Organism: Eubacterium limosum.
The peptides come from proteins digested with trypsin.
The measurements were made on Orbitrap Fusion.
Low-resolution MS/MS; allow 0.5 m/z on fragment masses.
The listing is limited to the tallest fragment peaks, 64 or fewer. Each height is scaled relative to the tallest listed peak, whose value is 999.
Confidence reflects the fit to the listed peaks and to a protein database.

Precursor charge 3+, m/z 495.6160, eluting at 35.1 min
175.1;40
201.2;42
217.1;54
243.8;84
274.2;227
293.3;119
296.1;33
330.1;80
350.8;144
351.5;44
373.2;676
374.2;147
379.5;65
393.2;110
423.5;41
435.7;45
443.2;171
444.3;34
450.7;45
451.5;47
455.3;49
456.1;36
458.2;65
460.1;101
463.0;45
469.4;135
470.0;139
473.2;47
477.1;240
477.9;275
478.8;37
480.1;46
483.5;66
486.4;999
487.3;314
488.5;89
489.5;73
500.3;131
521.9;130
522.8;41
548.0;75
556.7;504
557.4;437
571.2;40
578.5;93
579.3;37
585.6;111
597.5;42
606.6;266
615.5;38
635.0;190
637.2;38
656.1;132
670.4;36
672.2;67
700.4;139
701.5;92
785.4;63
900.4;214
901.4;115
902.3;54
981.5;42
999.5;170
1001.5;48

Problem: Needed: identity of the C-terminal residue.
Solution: Arginine (R)

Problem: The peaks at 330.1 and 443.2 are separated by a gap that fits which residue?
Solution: The residue matching the gap of 113.1 is leucine or isoleucine (L/I), residue mass 113.1.

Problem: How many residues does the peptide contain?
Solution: The peptide has 14 residues.

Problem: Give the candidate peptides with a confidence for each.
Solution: SEIIGDGLDVLVVR
Estimated probability: 0.99

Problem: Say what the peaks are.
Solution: 175.1 [y1 +R], 274.2 [y2 +V], 373.2 [y3 +V], 486.4 [y4 +L], 243.8 [y4²⁺], 293.3 [y5²⁺ +V], 700.4 [y6 +D], 350.8 [y6²⁺], 435.7 [y8²⁺ +GL], 521.9 [y10²⁺ +GD], 578.5 [y11²⁺ +I], 635.0 [y12²⁺ +I], 217.1 [b2 +SE], 330.1 [b3 +I], 443.2 [b4 +I], 672.2 [b7 +GDG], 785.4 [b8 +L], 393.2 [b8²⁺], 900.4 [b9 +D], 450.7 [b9²⁺], 999.5 [b10 +V], 556.7 [b11²⁺ +L], 606.6 [b12²⁺ +V], 656.1 [b13²⁺ +V], 469.4 [y4-NH3], 981.5 [b10-H2O], 500.3 [b5 or b10²⁺], 374.2 [y3 M+1], 444.3 [b4 M+1], 487.3 [y4 M+1], 901.4 [b9 M+1]

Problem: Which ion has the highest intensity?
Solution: Ion: y4. m/z: 486.4. Corresponds to the last 4 residues (LVVR), charge 1+.

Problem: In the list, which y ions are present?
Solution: y1, y2, y3, y4, y5, y6, y8, y10, y11 and y12.

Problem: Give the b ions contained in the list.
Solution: b2, b3, b4, b7, b8, b9, b10, b11, b12 and b13.

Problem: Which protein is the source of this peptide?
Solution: 3-isopropylmalate dehydrogenase (leuB, A0ABT5UT81), residues 122 to 135.